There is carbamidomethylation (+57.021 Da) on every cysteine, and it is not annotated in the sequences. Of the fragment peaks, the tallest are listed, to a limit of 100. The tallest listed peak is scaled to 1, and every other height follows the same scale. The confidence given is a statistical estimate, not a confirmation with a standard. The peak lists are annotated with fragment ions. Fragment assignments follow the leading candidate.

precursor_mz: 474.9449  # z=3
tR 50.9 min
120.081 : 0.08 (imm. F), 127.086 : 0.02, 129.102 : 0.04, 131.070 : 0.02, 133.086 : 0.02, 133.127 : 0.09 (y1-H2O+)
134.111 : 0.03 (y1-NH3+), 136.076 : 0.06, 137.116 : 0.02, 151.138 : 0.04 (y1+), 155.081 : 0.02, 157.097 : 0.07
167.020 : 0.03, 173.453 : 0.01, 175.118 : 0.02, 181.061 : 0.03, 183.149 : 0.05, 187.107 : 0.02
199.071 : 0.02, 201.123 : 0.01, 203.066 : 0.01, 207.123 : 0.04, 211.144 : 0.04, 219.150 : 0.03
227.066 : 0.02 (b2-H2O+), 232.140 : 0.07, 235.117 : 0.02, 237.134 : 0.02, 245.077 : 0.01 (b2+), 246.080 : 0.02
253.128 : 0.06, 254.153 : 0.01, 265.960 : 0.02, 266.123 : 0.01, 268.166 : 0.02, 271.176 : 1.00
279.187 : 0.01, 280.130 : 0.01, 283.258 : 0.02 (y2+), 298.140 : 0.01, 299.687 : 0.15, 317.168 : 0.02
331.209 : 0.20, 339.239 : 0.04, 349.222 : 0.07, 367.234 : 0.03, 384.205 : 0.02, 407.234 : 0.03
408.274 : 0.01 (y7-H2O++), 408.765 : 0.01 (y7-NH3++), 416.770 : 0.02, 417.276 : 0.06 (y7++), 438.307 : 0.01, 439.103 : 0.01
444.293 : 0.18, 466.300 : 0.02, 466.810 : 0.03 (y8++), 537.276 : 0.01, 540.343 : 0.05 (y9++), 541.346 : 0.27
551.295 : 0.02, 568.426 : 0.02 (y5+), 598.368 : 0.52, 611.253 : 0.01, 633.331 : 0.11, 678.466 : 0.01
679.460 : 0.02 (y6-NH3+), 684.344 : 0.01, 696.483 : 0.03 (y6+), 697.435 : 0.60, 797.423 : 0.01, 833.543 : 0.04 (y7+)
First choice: EDVFVHQTAIK(+4)K(+4)
Confidence: strong, 90%
Elemental formula: C64H95[2H]8N17O19
Calculated mass: 1421.8118 Da
Intensity explained: 12%
Order not fixed by the main ion series: E1-D2, T8-I10

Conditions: The origin of the sample is Homo sapiens. The sample: strain: HEK293T; material: cells; extract: FLAG pull-down of PP7-tagged RNA. The protease here was trypsin. MS instrument: Orbitrap Fusion | fragmentation: HCD.